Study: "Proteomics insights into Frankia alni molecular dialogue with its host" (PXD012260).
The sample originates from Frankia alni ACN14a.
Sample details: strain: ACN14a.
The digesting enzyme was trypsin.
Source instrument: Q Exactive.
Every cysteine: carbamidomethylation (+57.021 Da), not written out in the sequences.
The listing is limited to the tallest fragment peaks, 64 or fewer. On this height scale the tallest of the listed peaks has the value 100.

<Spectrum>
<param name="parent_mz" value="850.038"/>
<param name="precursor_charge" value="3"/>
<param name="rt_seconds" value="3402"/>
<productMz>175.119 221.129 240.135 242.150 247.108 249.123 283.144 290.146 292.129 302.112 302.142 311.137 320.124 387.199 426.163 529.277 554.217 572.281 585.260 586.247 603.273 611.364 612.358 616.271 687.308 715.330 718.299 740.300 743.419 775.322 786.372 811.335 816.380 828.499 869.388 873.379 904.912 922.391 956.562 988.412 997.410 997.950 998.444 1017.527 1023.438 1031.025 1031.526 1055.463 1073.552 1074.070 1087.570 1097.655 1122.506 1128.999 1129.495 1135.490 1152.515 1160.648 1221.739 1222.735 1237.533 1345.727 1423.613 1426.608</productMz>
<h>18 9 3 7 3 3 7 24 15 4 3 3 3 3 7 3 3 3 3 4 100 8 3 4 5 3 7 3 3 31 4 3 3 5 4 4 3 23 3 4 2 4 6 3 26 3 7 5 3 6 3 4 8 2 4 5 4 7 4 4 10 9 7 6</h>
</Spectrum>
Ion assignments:
175.119	y1
290.146	y2
603.273	y5
302.142	y5^2
718.299	y6
775.322	y7
922.391	y8
1023.438	y9
1122.506	y10
1237.533	y11
1423.613	y12
869.388	y15^2
904.912	y16^2
997.950	y17^2
1055.463	y18^2
1128.999	y19^2
292.129	b3
740.300	b6
811.335	b7
997.410	b9
1426.608	b12
585.260	y5-H2O
586.247	y5-NH3
221.129	int TF-CO
249.123	int TF
283.144	int YF-CO
302.112	int DW
311.137	int YF
320.124	int FGD
426.163	int YFD
529.277	int KWDV
998.444	y17^2 13C
1129.495	y19^2 13C
Rank 1: GAYFDWAGEKWDVTFGDPTDDR
Match confidence: secure, 99%
Modifications: none | Molecular formula: C116H154N28O38 | Monoisotopic mass: 2547.0979 Da | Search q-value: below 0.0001 | Protein match: Halogenase (FRAAL4634, Q0RGW0) | Location: 74-95 | Organism: Frankia alni
Looks chimeric with: VAAIGQGFQGGLAELIR, charge 2, m/z 850.48; its peaks: b3 242.150, y8 828.499, y11 1160.648, y13 1345.727